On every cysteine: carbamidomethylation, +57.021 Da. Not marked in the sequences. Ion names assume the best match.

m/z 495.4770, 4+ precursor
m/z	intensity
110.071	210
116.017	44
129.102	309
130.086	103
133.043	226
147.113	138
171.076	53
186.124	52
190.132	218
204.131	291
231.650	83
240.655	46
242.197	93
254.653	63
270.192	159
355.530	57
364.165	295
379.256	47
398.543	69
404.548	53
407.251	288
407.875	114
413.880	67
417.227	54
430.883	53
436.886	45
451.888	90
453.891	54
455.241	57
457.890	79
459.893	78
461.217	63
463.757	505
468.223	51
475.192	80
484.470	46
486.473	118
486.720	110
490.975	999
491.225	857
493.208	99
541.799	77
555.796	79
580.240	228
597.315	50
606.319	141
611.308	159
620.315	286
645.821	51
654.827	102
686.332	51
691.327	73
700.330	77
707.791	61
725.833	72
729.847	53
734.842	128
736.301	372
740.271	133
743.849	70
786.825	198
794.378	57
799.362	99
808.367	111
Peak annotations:
m/z 110.071: H immonium
m/z 129.102: y1-H2O
m/z 130.086: y1-NH3
m/z 133.043: C(cam) immonium
m/z 147.113: y1
m/z 186.124: y2-H2O
m/z 204.131: y2
m/z 242.197: a2
m/z 254.653: b4++
m/z 270.192: b2
m/z 364.165: y3
m/z 379.256: a3
m/z 407.251: b3
m/z 413.880: b10+++
m/z 417.227: b7-NH3++
m/z 475.192: y4-H2O
m/z 490.975: p-H2O++++
m/z 491.225: p-NH3++++
m/z 493.208: y4
m/z 555.796: b9++
m/z 580.240: y5
m/z 611.308: b10-H2O++
m/z 620.315: b10++
m/z 691.327: b11-H2O++
m/z 700.330: b11++
m/z 707.791: y11++
m/z 734.842: b12-H2O++
m/z 736.301: y12++
m/z 740.271: y6
m/z 743.849: b12++
m/z 786.825: y13++
m/z 799.362: b13-H2O++
m/z 808.367: b13++
Best hit: RIHTGERPYECSECGK
Certainty: almost certain, 99%
Runners-up: nothing close
Modifications: only the fixed ones
Monoisotopic mass: 1977.8785 Da
Matched intensity: 70%
Bonds covered: 11 of 15
Precursor neutral mass: 1977.879 Da
Residues whose order the peaks leave open: R1-I2, E6-Y9

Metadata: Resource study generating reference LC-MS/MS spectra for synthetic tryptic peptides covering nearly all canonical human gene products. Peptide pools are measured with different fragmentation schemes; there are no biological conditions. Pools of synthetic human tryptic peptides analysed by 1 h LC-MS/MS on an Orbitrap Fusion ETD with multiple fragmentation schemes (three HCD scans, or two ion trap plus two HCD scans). Recorded for this sample: run type: standard. Fragmentation was carried out by HCD. Material: synthetic peptides.